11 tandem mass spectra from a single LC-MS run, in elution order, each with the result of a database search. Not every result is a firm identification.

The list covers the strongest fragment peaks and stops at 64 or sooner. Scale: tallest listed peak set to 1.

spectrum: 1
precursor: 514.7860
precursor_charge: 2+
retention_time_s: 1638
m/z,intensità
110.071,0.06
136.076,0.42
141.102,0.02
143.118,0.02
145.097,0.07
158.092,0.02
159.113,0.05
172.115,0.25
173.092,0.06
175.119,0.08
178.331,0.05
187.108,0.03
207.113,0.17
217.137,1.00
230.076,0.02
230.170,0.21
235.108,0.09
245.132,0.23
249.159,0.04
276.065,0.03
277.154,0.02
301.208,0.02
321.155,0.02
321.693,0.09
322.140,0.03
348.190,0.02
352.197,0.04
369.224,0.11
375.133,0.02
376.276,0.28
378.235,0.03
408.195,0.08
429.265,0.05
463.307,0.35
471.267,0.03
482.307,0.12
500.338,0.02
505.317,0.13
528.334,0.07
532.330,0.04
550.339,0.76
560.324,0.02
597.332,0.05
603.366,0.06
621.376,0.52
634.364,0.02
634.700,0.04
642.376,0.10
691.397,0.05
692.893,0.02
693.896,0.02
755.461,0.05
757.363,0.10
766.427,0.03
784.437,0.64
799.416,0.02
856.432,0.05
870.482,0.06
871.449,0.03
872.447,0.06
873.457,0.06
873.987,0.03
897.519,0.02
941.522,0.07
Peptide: MIYASSK[+229.1629] (99%)
Elemental formula: C43[13C]4H78N9[15N]O13S
Interpreted peaks: imm Y at 136.076, internal YA-CO at 207.113, a2 at 217.137, cleaved tag at 230.170, internal YA at 235.108, b2 at 245.132, internal IY-CO at 249.159, internal IY at 277.154, internal YAS at 322.140, internal IYA at 348.190, y1 at 376.276, b3 at 408.195, y2 at 463.307, y3-H2O at 532.330, y3 at 550.339, y4-H2O at 603.366, y4 at 621.376, y5-H2O at 766.427, y5 at 784.437, y6 at 897.519

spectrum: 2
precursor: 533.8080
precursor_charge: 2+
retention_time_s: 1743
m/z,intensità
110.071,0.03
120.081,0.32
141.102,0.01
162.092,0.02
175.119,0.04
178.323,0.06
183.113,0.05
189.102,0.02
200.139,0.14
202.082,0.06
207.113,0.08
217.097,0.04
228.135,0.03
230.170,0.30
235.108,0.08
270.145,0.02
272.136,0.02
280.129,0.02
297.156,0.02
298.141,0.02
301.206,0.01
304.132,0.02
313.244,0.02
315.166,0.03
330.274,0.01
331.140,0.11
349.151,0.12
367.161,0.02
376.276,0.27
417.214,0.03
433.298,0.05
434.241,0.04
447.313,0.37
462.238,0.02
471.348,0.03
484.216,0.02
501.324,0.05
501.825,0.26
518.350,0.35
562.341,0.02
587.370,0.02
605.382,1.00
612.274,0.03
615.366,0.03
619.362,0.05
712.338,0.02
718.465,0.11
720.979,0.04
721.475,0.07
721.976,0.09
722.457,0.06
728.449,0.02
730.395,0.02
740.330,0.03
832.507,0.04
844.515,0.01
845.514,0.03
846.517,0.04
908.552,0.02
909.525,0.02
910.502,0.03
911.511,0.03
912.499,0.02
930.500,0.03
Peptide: FSNISAAK[+229.1629] (99%)
Elemental formula: C45[13C]4H80N11[15N]O14
Interpreted peaks: imm F at 120.081, internal NI-CO at 200.139, internal SN at 202.082, a2 at 207.113, b2-H2O at 217.097, internal NI at 228.135, cleaved tag at 230.170, b2 at 235.108, internal SNI-H2O at 297.156, internal SNI at 315.166, b3-H2O at 331.140, b3 at 349.151, y1 at 376.276, a4 at 434.241, y2 at 447.313, b4 at 462.238, y3-NH3 at 501.324, y3 at 518.350, y4-H2O at 587.370, y4 at 605.382, y5 at 718.465, y6 at 832.507

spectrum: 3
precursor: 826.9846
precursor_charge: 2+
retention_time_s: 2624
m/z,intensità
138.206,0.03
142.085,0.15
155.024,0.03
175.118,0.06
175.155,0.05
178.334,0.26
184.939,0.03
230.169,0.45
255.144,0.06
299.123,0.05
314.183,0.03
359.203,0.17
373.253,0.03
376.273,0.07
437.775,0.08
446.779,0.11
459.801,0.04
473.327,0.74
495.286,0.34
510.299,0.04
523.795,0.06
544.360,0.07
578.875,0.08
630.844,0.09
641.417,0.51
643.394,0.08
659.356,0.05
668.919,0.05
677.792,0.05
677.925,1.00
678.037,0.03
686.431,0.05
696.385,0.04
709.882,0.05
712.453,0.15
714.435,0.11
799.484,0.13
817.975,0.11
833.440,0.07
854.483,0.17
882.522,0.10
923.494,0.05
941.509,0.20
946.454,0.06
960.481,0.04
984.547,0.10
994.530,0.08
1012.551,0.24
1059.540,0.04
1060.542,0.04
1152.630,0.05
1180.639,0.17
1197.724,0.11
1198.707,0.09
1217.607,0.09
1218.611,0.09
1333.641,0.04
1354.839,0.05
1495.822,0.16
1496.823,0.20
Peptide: [+229.1629]-PEPTK[+72.0211]SAPAPK[+229.1629] (75%)
Interpreted peaks: cleaved tag at 230.169, y1 at 376.273, y2 at 473.327, y3 at 544.360, b10-NH3++ at 630.844, y4 at 641.417, y5 at 712.453, y6 at 799.484, p-H2O++ at 817.975, b5 at 854.483, b6-H2O at 923.494, b6 at 941.509, b7-H2O at 994.530, b7 at 1012.551, b9 at 1180.639

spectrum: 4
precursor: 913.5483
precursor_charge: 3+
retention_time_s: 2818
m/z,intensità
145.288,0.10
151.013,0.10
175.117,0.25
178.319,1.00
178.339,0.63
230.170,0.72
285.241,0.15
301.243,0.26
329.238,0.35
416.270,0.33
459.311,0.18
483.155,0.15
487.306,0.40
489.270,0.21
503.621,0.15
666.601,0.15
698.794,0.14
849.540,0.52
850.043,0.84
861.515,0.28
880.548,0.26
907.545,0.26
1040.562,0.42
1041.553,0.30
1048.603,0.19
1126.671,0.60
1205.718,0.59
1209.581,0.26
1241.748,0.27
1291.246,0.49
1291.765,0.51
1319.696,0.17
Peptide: [+229.1629]-VSAPGVQGDVK[+229.1629]GPQVALK[+229.1629]GSR isolated at M+1 (90%)
Elemental formula: C112[13C]12H212N31[15N]3O34
Source protein: Neuroblast differentiation-associated protein AHNAK (AHNAK, Q09666)
Interpreted peaks: y1 at 175.117, cleaved tag at 230.170, a1 at 301.243, b1 at 329.238, b2 at 416.270, a3 at 459.311, b3 at 487.306, y12++ at 849.540, y12++ isotope at 850.043, p-NH3+++ at 907.545, b9 at 1040.562, y10 at 1241.748

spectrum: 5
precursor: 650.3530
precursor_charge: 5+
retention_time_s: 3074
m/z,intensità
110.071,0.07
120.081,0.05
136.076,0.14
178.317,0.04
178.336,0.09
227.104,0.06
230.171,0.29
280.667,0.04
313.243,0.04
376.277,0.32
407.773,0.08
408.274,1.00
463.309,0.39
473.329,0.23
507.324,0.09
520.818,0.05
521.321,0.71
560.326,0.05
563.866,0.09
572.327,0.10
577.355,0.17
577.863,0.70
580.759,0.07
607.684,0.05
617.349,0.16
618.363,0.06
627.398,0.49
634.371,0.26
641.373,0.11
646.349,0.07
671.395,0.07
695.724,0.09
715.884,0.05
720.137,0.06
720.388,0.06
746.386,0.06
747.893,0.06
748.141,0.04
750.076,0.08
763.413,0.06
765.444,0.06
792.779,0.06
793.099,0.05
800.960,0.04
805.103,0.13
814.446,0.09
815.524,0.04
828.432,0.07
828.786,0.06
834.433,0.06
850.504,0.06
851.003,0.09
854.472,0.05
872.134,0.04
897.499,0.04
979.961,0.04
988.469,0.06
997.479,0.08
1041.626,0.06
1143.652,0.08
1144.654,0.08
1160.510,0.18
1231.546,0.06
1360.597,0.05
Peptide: [+229.1629]-K[+229.1629]LDPEIVPEEK[+229.1629]DC[+57.0215]GDAEGNSK[+229.1629] isolated at M+1 (99%)
Elemental formula: C128[13C]16H236N30[15N]4O47S
Source protein: mRNA cap guanine-N(7) methyltransferase (RNMT, O43148)
Interpreted peaks: internal PE at 227.104, cleaved tag at 230.171, y3-NH3++ at 280.667, y1 at 376.277, b3++ at 408.274, y2 at 463.309, b5++ at 521.321, y3-NH3 at 560.326, y3 at 577.355, b6++ at 577.863, y4-NH3 at 617.349, b7++ at 627.398, y4 at 634.371, y5-NH3 at 746.386, y5 at 763.413, b15+++ at 805.103, internal PEEK[+229.1629]D at 828.432, b16+++ at 828.786, y14-H2O++ at 988.469, y14++ at 997.479, b5 at 1041.626

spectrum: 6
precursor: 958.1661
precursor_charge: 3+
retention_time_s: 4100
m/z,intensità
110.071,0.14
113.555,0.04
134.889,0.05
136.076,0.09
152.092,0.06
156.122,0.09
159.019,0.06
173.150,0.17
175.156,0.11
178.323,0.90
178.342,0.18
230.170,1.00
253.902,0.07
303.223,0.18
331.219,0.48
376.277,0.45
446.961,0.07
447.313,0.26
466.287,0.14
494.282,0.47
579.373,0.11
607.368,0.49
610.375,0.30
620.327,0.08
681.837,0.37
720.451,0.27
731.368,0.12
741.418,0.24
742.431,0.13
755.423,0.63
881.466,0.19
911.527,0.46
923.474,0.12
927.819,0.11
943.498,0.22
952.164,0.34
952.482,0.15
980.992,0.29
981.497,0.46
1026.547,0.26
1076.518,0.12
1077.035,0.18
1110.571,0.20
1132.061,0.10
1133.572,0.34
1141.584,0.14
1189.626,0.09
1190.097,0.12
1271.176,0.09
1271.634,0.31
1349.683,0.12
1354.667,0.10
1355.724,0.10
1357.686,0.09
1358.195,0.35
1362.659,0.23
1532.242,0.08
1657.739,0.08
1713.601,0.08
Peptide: [+229.1629]-TYILTC[+57.0215]EHDVLRDDGIMYAK[+229.1629] isolated at M+1 (99%)
Elemental formula: C121[13C]8H205N29[15N]2O38S2
Source protein: Neutral cholesterol ester hydrolase 1 (NCEH1, Q6PIU2)
Interpreted peaks: imm H at 110.071, imm Y at 136.076, cleaved tag at 230.170, a1 at 303.223, b1 at 331.219, y1 at 376.277, y2 at 447.313, a2 at 466.287, b2 at 494.282, a3 at 579.373, b3 at 607.368, y3 at 610.375, b9++ at 681.837, b4 at 720.451, b10++ at 731.368, y4 at 741.418, y11++ at 755.423, y13++ at 881.466, y6 at 911.527, b13++ at 923.474, p-NH3+++ at 952.164, b14++ at 980.992, b14++ isotope at 981.497, y7 at 1026.547, y16++ at 1076.518, b7 at 1110.571, y8 at 1141.584, y18++ at 1189.626, b9 at 1362.659

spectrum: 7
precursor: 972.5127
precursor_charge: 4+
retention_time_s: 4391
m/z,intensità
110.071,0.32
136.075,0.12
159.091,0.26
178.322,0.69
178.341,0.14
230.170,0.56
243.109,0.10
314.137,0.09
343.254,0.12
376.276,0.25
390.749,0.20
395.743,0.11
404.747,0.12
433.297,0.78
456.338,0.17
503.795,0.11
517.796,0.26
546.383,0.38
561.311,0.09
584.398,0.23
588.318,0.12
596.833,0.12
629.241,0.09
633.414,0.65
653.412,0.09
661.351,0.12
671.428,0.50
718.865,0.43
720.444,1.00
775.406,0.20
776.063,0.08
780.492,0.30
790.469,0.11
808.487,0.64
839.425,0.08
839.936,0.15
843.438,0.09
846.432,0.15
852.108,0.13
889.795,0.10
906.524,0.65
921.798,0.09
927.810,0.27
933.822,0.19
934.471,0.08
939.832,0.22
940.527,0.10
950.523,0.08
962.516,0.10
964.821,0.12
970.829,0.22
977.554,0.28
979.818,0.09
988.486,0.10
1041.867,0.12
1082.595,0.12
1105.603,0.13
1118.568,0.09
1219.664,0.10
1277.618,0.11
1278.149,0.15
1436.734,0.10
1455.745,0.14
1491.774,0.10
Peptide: [+229.1629]-LIQSHPESAEDLQEK[+229.1629]C[+57.0215]TELNQAWSSLGK[+229.1629] isolated at M+1 (98%)
Elemental formula: C160[13C]12H276N41[15N]3O55S
Source protein: Spectrin alpha chain, non-erythrocytic 1 (SPTAN1, Q13813)
Interpreted peaks: imm H at 110.071, imm W at 159.091, cleaved tag at 230.170, internal NQ at 243.109, internal PES at 314.137, b1 at 343.254, y1 at 376.276, b5-H2O++ at 395.743, b5++ at 404.747, y2 at 433.297, b2 at 456.338, b7++ at 517.796, y3 at 546.383, b8++ at 561.311, b3 at 584.398, b9-NH3++ at 588.318, b9++ at 596.833, internal PESAED at 629.241, y4 at 633.414, b4-H2O at 653.412, b10++ at 661.351, b4 at 671.428, b11++ at 718.865, y5 at 720.444, b12++ at 775.406, a5 at 780.492, b5-H2O at 790.469, b5 at 808.487, b18+++ at 852.108, b19+++ at 889.795, y6 at 906.524, b20+++ at 927.810, y7 at 977.554, b15++ at 1082.595, y9 at 1219.664

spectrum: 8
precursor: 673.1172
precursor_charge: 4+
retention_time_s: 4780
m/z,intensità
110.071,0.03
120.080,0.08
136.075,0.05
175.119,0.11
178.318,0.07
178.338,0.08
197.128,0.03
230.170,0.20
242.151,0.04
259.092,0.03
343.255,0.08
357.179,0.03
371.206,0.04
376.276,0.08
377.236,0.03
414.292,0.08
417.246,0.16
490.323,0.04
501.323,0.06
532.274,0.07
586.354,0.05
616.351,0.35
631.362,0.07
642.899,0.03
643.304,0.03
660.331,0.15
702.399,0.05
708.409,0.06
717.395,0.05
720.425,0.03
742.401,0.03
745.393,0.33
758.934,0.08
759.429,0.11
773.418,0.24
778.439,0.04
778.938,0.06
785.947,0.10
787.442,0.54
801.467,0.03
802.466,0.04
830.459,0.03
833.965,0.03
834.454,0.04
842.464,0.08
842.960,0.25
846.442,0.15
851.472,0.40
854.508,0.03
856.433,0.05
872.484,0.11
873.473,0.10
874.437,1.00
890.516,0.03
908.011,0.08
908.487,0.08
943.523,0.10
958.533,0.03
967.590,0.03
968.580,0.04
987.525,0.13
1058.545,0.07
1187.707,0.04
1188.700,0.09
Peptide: [+229.1629]-IASDEEIQGTK[+229.1629]DAVIQDLER isolated at M+1 (99%)
Elemental formula: C109[13C]8H196N28[15N]2O41
Source protein: Palladin (PALLD, Q8WX93)
Interpreted peaks: y1 at 175.119, cleaved tag at 230.170, internal IQ at 242.151, internal EE at 259.092, b1 at 343.255, internal IQD at 357.179, b2 at 414.292, y3 at 417.246, b3 at 501.323, y4 at 532.274, b4 at 616.351, internal GTK[+229.1629]D at 631.362, y5-NH3 at 643.304, y5 at 660.331, y10++ at 708.409, a5 at 717.395, b5 at 745.393, y11++ at 758.934, y11++ isotope at 759.429, y6 at 773.418, y12-H2O++ at 778.439, y12-NH3++ at 778.938, y12++ at 787.442, y13-H2O++ at 842.464, y13-NH3++ at 842.960, a6 at 846.442, y13++ at 851.472, b6-H2O at 856.433, y7 at 872.484, b12++ at 873.473, b6 at 874.437, y14++ at 908.011, y8 at 943.523, b14++ at 958.533, b7 at 987.525, y9 at 1058.545

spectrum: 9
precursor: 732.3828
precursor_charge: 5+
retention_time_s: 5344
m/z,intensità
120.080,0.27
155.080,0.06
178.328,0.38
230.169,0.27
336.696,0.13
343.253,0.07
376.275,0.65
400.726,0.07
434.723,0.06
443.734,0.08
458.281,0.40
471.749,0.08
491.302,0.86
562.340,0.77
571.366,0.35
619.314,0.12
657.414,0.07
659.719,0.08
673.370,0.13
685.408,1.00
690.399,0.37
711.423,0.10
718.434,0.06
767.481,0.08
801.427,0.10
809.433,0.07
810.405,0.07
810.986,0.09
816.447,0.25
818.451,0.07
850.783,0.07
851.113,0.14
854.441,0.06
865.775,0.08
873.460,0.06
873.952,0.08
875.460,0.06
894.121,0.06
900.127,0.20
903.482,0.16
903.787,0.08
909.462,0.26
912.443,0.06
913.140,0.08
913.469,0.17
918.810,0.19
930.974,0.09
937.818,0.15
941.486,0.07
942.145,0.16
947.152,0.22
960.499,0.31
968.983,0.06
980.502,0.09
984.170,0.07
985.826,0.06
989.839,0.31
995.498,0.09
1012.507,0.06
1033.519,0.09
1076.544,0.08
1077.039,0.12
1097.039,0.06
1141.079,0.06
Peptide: [+229.1629]-IDINMSGFNETDDLK[+229.1629]RAESMLQQADK[+229.1629] isolated at M+1 (98%)
Elemental formula: C147[13C]12H261N38[15N]3O52S2
Source protein: Plastin-3 (PLS3, P13797)
Interpreted peaks: imm F at 120.080, cleaved tag at 230.169, y4-H2O++ at 336.696, b1 at 343.253, y1 at 376.275, y5-H2O++ at 400.726, b2 at 458.281, y2 at 491.302, y3 at 562.340, b3 at 571.366, a4 at 657.414, y4-NH3 at 673.370, b4 at 685.408, y4 at 690.399, y5-NH3 at 801.427, b5 at 816.447, y5 at 818.451, y18+++ at 850.783, y18+++ isotope at 851.113, b19+++ at 865.775, b6 at 903.482, b20+++ at 909.462, y20+++ at 918.810, b21+++ at 947.152, b7 at 960.499, b22+++ at 989.839, b15++ at 1076.544, b15++ isotope at 1077.039

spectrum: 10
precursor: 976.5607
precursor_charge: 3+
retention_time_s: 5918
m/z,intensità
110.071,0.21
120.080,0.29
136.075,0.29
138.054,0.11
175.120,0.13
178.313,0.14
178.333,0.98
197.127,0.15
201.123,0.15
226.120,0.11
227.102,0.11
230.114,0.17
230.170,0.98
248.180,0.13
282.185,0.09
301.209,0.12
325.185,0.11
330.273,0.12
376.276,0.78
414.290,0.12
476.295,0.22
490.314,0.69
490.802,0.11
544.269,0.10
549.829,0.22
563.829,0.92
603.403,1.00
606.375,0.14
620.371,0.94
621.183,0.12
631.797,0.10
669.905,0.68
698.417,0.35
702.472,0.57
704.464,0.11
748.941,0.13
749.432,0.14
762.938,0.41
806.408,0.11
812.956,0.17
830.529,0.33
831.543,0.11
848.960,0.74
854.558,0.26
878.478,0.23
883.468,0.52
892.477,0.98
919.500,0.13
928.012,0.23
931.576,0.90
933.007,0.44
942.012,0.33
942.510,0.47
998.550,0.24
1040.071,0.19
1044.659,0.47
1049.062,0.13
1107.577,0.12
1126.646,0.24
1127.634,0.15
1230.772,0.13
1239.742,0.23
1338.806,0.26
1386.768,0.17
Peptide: [+229.1629]-FK[+229.1629]NMFLVGEGDSVITQVLNK[+229.1629] isolated at M+1 (99%)
Elemental formula: C125[13C]12H223N28[15N]3O36S
Source protein: PC4 and SFRS1-interacting protein (PSIP1, O75475)
Interpreted peaks: imm F at 120.080, internal TQ at 230.114, cleaved tag at 230.170, y1 at 376.276, y2 at 490.314, b5++ at 563.829, y3 at 603.403, b6++ at 620.371, b7++ at 669.905, b8++ at 698.417, y4 at 702.472, b9++ at 762.938, y5 at 830.529, b11++ at 848.960, b12-H2O++ at 883.468, b12++ at 892.477, y6 at 931.576, b13-H2O++ at 933.007, b13++ at 942.012, b13++ isotope at 942.510, b14++ at 998.550, y17++ at 1040.071, y7 at 1044.659, b5 at 1126.646, y9 at 1230.772, b6 at 1239.742, b7 at 1338.806

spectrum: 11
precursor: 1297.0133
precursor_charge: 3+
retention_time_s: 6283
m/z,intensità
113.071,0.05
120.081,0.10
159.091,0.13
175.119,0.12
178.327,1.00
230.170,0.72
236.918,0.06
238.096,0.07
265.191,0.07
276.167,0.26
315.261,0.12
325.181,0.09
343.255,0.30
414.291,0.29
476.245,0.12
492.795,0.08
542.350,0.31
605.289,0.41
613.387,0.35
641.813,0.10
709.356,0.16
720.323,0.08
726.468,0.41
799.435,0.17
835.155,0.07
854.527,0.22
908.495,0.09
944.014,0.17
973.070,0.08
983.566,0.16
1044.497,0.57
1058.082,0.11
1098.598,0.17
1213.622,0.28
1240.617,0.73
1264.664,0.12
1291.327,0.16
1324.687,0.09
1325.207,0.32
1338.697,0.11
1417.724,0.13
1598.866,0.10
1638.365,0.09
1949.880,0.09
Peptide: [+229.1629]-LAQALQEDDFGVAWVEAFAK[+229.1629]PVPQVDEAETR isolated at M+1 (99%)
Elemental formula: C170[13C]8H273N41[15N]2O54
Source protein: Something about silencing protein 10 (UTP3, Q9NQZ2)
Interpreted peaks: imm F at 120.081, imm W at 159.091, y1 at 175.119, cleaved tag at 230.170, y2 at 276.167, a1 at 315.261, b1 at 343.255, b2 at 414.291, y4 at 476.245, b3 at 542.350, y5 at 605.289, b4 at 613.387, y6 at 720.323, b5 at 726.468, y12++ at 799.435, b6 at 854.527, y14++ at 908.495, y15++ at 944.014, b7 at 983.566, y9 at 1044.497, y17++ at 1058.082, b8 at 1098.598, b9 at 1213.622, y11 at 1240.617, y21++ at 1264.664, b20++ at 1324.687, b11 at 1417.724

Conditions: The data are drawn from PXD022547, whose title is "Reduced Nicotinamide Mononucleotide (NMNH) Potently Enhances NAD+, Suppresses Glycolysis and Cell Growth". The sample was prepared from Homo sapiens. For digestion, trypsin was used. Instrument and fragmentation method: Orbitrap Fusion Lumos, HCD.